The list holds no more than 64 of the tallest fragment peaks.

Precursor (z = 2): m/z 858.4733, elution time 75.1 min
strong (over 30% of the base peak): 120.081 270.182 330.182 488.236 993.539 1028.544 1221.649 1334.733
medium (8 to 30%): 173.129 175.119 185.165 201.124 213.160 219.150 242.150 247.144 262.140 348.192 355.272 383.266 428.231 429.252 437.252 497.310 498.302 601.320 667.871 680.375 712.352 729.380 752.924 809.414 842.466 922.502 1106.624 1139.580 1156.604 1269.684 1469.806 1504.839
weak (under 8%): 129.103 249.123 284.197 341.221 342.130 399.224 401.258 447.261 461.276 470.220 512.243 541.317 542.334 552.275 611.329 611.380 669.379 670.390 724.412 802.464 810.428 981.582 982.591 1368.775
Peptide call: VFTVLQWLQLPEDK (near certain, 99%)
PTMs: none; Formula: C82H126N18O22; Precursor error: +1.5 ppm; Matched intensity: 54%; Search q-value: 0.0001; Species: Danio rerio
Fragment ions: 262.140 = y2; 488.236 = y4; 601.320 = y5; 729.380 = y6; 842.466 = y7; 1028.544 = y8; 1156.604 = y9; 1269.684 = y10; 1469.806 = y12; 247.144 = b2; 348.192 = b3; 447.261 = b4; 129.103 = y1-H2O; 712.352 = y6-NH3; 1139.580 = y9-NH3; 330.182 = b3-H2O; 429.252 = b4-H2O; 542.334 = b5-H2O; 670.390 = b6-H2O; 219.150 = a2; 173.129 = internal TV-CO; 201.124 = internal TV; 242.150 = internal LQ; 249.123 = internal FT; 341.221 = internal VLQ; 342.130 = internal PED; 428.231 = internal LQW; 461.276 = internal FTVL; 541.317 = internal LQWL; 120.081 = imm. F
Probably mixed in: LVGLLDLALEKDYVR [z=2] - 175.119 = y1; 213.160 = b2; 270.182 = b3; 383.266 = b4; 437.252 = y3; 552.275 = y4; 611.380 = b6; 680.375 = y5; 809.414 = y6; 922.502 = y7; 993.539 = y8; 1106.624 = y9; 1221.649 = y10; 1334.733 = y11; 1504.839 = y13

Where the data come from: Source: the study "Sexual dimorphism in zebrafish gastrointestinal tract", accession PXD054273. In terms of species, the sample is from Danio rerio. Experimental condition: material: gastrointestinal tract. enzyme=trypsin. Tandem mass spectra were obtained on Q Exactive HF by means of HCD fragmentation.